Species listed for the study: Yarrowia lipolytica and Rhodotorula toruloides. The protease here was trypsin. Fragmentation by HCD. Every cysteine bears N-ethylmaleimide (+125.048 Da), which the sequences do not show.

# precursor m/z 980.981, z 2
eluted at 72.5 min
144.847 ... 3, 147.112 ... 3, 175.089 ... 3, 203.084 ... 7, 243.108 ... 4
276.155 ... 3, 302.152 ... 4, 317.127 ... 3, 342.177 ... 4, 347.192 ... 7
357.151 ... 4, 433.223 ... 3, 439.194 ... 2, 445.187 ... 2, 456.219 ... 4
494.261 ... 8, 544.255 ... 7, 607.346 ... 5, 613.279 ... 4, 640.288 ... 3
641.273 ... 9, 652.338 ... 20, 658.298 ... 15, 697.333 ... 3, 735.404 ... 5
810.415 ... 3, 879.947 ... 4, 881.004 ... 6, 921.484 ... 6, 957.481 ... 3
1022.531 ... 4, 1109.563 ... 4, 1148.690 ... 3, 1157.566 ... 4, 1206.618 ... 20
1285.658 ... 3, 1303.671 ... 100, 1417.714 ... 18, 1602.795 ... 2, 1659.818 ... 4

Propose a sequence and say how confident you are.
MAVGGQNPPSTWQLFAEK
Match probability: 0.99

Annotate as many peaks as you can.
{"y1+": 147.112, "a2+": 175.089, "b2+": 203.084, "int. QN": 243.108, "y2+": 276.155, "b3+": 302.152, "int. VGGQ": 342.177, "y3+": 347.192, "int. GGQN": 357.151, "y4+": 494.261, "b6+": 544.255, "y5+": 607.346, "b7-H2O+": 640.288, "b7-NH3+": 641.273, "y11++": 652.338, "b7+": 658.298, "int. PPSTWQ": 697.333, "y6+": 735.404, "y16++": 879.947, "y7+": 921.484, "y8+": 1022.531, "y9+": 1109.563, "y10+": 1206.618, "y11-H2O+": 1285.658, "y11+": 1303.671, "y12+": 1417.714, "y14+": 1602.795, "y15+": 1659.818}

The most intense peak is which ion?
What appears at m/z 1303.671 is y11+, namely the last 11 residues (PPSTWQLFAEK), charge 1+.

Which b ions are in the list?
b2, b3, b6 and b7.

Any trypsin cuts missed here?
No missed cleavages.